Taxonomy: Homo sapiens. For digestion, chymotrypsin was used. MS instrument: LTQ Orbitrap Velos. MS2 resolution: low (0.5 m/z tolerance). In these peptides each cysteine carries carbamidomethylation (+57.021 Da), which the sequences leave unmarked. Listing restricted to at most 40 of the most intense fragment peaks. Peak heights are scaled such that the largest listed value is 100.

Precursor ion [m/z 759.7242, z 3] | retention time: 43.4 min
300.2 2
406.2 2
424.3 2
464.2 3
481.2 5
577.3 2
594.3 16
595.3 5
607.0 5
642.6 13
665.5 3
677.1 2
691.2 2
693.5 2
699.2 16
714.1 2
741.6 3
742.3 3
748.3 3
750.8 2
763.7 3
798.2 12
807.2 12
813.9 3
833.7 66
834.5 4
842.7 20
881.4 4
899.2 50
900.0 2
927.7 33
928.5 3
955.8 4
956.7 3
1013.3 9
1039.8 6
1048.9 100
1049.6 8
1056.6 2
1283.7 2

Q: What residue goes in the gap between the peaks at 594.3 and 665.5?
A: It works out to 71.2, which fits alanine (A) (residue mass 71.0).

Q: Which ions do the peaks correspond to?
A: y4-H2O (406.2) | y5-NH3 (464.2) | y5 (481.2) | y6 (594.3) | y6 13C (595.3) | b11^2 (607.0) | b12^2 (642.6) | y7 (665.5) | b13^2 (699.2) | b14^2 (763.7) | b15-H2O^2 (798.2) | b15^2 (807.2) | b16-H2O^2 (833.7) | b16^2 (842.7) | y9 (881.4) | b17^2 (899.2) | b18^2 (927.7) | b20^2 (1013.3) | b21^2 (1048.9) | b12 (1283.7)

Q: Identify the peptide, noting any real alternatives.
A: VVDEVSNIVKEAIESAIGGNAY, 99%